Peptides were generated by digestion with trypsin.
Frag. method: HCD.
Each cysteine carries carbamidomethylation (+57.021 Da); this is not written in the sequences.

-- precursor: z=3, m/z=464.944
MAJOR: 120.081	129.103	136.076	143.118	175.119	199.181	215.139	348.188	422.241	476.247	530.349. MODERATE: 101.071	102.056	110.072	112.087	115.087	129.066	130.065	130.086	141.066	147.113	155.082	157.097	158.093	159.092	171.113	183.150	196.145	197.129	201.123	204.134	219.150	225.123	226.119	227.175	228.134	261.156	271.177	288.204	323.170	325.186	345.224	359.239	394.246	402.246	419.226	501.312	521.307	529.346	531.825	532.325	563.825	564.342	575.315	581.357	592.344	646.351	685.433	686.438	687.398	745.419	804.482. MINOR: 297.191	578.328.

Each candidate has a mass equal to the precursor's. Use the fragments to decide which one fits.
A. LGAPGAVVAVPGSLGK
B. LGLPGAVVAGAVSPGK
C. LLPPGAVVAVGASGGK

C
Number of matched b and y ions: 3 for A, 3 for B and 10 for C.

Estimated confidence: 99%
Ion assignments: 129.103: y1-18, 476.247: y6, 422.241: int. PPGAV, 199.181: a2, 348.188: y4, 521.307: int. PPGAVV, 646.351: y8, 226.119: int. PGA, 147.113: y1, 323.170: int. PPGA, 261.156: y3, 130.086: y1-17, 575.315: y7, 204.134: y2, 325.186: int. PGAV, 745.419: y9, 227.175: b2, 228.134: int. GAV, 419.226: y5